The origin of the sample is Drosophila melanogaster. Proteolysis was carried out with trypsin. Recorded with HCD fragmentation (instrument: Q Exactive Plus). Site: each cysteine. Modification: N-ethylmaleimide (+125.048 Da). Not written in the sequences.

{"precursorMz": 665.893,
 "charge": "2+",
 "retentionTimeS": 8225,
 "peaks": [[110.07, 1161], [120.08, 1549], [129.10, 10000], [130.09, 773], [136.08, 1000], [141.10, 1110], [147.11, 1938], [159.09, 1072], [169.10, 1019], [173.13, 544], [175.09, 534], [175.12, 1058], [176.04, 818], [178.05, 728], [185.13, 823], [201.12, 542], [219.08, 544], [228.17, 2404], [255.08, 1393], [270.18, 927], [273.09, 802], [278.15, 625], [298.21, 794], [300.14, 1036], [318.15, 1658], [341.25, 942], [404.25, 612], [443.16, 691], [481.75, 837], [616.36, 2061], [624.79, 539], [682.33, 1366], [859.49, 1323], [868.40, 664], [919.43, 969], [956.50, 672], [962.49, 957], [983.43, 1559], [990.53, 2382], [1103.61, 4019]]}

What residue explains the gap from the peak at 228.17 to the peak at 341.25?
The residue matching the gap of 113.08 is leucine or isoleucine (L/I), residue mass 113.08.

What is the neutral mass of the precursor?
With 1.00728 as the proton mass, (m/z − 1.00728) × 2 = 1329.771 Da.

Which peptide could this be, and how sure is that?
{"VKLMNEVLSGIK": "99%"}

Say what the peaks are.
y1-H2O+ 129.10, y1-NH3+ 130.09, y1+ 147.11, b2+ 228.17, b3+ 341.25, y4+ 404.25, y11++ 616.36, y8+ 859.49, y9+ 990.53, y10+ 1103.61